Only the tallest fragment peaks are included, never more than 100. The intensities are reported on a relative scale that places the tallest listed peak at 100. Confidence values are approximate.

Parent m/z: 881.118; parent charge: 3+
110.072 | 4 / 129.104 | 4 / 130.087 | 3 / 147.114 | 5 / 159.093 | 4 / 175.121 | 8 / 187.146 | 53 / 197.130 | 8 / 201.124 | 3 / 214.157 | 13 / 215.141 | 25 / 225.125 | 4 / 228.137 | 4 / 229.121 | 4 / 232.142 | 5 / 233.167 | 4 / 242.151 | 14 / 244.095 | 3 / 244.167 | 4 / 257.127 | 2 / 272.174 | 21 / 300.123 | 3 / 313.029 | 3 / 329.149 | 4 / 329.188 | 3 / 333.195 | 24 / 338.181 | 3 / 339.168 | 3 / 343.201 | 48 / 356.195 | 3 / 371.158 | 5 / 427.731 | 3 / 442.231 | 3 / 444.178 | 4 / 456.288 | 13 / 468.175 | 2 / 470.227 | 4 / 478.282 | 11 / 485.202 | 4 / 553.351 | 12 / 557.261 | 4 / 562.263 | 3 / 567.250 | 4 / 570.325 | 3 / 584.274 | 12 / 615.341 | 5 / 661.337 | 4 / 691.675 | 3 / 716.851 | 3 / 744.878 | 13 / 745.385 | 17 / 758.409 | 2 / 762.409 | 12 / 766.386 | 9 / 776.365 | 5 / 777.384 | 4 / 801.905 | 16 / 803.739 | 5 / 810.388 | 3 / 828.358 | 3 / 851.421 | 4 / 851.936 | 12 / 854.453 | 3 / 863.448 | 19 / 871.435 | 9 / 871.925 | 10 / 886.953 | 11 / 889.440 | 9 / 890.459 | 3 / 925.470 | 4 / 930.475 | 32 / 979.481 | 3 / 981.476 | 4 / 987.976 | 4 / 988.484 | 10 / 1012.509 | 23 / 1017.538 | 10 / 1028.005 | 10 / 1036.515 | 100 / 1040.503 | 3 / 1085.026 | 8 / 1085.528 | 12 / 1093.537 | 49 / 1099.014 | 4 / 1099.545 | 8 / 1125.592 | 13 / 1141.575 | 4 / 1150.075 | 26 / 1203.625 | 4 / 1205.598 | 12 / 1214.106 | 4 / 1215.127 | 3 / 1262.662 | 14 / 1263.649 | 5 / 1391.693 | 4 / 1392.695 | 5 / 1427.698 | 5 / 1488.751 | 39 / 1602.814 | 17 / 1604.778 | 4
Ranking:
  TLQINPDSAVNPEHLSYFHFVGR 99%
Chemical formula: C120H177N33O35 | Calculated mass: 2640.3085 Da | Intensity explained: 71% | Cleavages seen: 19 of 22 | Protein: E3 ubiquitin-protein ligase SMURF2 (SMURF2, Q9HAU4) | Species: Homo sapiens | Measured neutral mass: 2640.332 Da | Order not shown by the fragments: T1-L2, A9-V10, F20-V21
Fragment matches:
  175.121 y1
  232.142 y2
  478.282 y4
  615.341 y5
  762.409 y6
  925.470 y7
  1012.509 y8
  1125.592 y9
  1262.662 y10
  1391.693 y11
  1488.751 y12
  744.878 y12++
  1602.814 y13
  801.905 y13++
  886.953 y15++
  930.475 y16++
  987.976 y17++
  1036.515 y18++
  1093.537 y19++
  1150.075 y20++
  1214.106 y21++
  215.141 b2
  343.201 b3
  456.288 b4
  570.325 b5
  1205.598 b21++
  745.385 y6-NH3
  979.481 y17-NH3++
  1028.005 y18-NH3++
  1085.026 y19-NH3++
  1141.575 y20-NH3++
  197.130 b2-H2O
  187.146 a2
  201.124 internal LS
  214.157 internal LQ-CO
  228.137 internal IN
  242.151 internal LQ
  300.123 internal PDS
  356.195 internal QIN
  371.158 internal PDSA
  470.227 internal PDSAV
  584.274 internal PDSAVN
  110.072 H immonium
  988.484 y17++ isotope
  1085.528 y19-NH3++ isotope
  1392.695 y11 isotope

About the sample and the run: Origin (species): Homo sapiens. Note that fragmentation was by HCD.